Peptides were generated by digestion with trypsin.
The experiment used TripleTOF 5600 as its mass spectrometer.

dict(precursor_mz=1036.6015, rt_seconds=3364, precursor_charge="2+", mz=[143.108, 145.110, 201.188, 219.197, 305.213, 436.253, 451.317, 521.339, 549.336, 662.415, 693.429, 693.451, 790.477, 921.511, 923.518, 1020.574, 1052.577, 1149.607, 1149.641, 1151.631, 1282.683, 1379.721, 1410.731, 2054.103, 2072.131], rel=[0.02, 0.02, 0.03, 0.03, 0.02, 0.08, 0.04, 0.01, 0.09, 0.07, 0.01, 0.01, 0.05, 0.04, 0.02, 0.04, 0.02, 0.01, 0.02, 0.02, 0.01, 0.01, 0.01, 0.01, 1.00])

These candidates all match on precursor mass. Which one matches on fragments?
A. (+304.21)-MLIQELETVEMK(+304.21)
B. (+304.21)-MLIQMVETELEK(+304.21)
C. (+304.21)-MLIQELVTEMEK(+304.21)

The answer is B.

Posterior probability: 0.99
Fragment annotation: 305.213 is intact tag; 436.253 is b1; 451.317 is y1; 521.339 is a2; 549.336 is b2; 662.415 is b3; 693.451 is y3; 790.477 is b4; 921.511 is b5; 923.518 is y5; 1020.574 is b6; 1052.577 is y6; 1149.641 is b7; 1151.631 is y7; 1282.683 is y8; 1379.721 is b9; 1410.731 is y9